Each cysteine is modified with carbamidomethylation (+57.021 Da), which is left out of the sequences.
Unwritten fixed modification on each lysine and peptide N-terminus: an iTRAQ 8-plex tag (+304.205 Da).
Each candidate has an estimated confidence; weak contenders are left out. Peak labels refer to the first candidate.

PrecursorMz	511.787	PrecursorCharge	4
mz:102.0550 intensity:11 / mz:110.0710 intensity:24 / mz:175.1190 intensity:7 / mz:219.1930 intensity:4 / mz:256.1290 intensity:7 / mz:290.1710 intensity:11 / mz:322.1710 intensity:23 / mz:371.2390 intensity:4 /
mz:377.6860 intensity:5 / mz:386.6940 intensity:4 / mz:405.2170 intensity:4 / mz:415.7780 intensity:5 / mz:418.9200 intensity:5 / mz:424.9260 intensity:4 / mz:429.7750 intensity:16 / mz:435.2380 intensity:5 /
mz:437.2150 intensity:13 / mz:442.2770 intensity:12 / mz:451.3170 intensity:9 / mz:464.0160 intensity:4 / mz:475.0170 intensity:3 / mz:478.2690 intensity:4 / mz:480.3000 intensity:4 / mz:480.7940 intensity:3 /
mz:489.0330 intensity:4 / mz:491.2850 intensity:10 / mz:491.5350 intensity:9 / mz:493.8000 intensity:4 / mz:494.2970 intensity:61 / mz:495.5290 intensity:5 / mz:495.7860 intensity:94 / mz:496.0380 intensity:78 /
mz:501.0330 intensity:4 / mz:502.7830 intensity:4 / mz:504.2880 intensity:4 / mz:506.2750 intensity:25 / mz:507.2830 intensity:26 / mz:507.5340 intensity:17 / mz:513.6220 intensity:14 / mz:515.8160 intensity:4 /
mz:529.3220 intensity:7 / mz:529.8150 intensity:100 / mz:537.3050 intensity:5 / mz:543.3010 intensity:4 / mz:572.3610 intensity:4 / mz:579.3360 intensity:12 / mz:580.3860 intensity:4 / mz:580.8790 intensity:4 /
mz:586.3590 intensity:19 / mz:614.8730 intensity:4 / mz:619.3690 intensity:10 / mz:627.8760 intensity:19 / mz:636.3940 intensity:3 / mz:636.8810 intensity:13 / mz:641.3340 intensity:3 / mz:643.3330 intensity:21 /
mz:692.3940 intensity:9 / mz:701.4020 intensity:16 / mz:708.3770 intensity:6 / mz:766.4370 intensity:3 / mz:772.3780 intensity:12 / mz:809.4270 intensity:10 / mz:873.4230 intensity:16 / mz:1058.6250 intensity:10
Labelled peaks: 102.06 imm. E, 110.07 imm. H, 175.12 y1, 290.17 y5-CH4SO²⁺, 322.17 y5²⁺, 371.24 y3-CH4SO, 377.69 y6-H2O²⁺, 386.69 y6²⁺, 405.22 y7-CH4SO²⁺, 429.78 b6²⁺, 435.24 y3, 437.22 y7²⁺, 442.28 y4-CH4SO, 494.30 b7²⁺, 495.79 p-CH4SO⁴⁺, 496.04 p-CH4SO⁴⁺ isotope, 506.28 y4, 507.28 p-H2O⁴⁺, 507.53 p-NH3⁴⁺, 513.62 b12³⁺, 529.82 b8²⁺, 537.31 b13³⁺, 579.34 y5-CH4SO, 586.36 b9²⁺, 627.88 b10-H2O²⁺, 636.88 b10²⁺, 641.33 y11-H2O²⁺, 643.33 y5, 692.39 b11-H2O²⁺, 701.40 b11²⁺, 708.38 y6-CH4SO, 772.38 y6, 809.43 y7-CH4SO, 873.42 y7, 1058.63 b8
Match: RGVAGLEAITEHAM[Oxidation]LR
Certainty: secure, 99%
Could also be: none
Calculated monoisotopic mass: 2043.1202 Da | Intensity explained: 83% | Backbone bonds with an ion: 9 of 15 | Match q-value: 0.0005 | Protein match: Acyl-coenzyme A dehydrogenase (PHATRDRAFT_11014, B7FTR6) | Location: 587-602 | Taxon: Phaeodactylum tricornutum | Neutral mass: 2043.119 Da | Stretches of unproven order: R1-L6, M14-L15

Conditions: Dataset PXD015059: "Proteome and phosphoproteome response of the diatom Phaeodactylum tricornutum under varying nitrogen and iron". The analysed material came from Phaeodactylum tricornutum. Recorded for this sample: material: cells. The proteins underwent trypsin digestion. The mass spectrometer was LTQ Orbitrap Velos.